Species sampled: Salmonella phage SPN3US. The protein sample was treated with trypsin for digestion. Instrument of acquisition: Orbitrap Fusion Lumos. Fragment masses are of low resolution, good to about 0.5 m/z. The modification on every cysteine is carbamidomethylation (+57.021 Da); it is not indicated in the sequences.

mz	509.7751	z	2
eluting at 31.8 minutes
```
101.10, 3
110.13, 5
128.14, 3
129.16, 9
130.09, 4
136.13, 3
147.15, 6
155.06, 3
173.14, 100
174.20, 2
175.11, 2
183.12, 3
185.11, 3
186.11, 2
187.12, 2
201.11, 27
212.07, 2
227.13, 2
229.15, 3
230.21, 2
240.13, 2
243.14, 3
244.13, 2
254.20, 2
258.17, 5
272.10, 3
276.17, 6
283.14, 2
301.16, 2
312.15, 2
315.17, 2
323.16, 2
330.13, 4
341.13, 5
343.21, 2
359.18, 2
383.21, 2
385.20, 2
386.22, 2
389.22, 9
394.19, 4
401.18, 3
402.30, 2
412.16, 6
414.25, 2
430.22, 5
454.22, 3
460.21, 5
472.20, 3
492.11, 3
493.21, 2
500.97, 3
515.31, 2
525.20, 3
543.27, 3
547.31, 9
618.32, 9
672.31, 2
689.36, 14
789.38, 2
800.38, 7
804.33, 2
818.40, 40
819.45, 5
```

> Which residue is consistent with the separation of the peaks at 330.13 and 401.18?
The observed gap, 71.05, agrees with the residue mass of alanine (A), 71.04.

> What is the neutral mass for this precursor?
Computed: 1017.536 Da. Method: (m/z − 1.00728) × 2.

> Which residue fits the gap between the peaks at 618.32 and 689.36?
The gap is 71.04, which matches alanine (A), residue mass 71.04.

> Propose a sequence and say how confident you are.
TVEAASALEK
Chance of being right: 99%

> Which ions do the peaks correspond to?
129.16 y1-H2O, 147.15 y1, 173.14 a2, 183.12 b2-H2O, 201.11 b2, 258.17 y2-H2O, 276.17 y2, 330.13 b3, 389.22 y3, 401.18 b4, 454.22 b5-H2O, 460.21 y4, 472.20 b5, 547.31 y5, 618.32 y6, 689.36 y7, 800.38 y8-H2O, 818.40 y8, 819.45 y8 M+1

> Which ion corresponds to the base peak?
m/z 173.14 is labelled a2, which refers to the first 2 residues (TV), charge 1+, minus CO.

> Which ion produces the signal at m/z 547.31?
The signal at m/z 547.31 corresponds to y5, namely the last 5 residues (SALEK), charge 1+.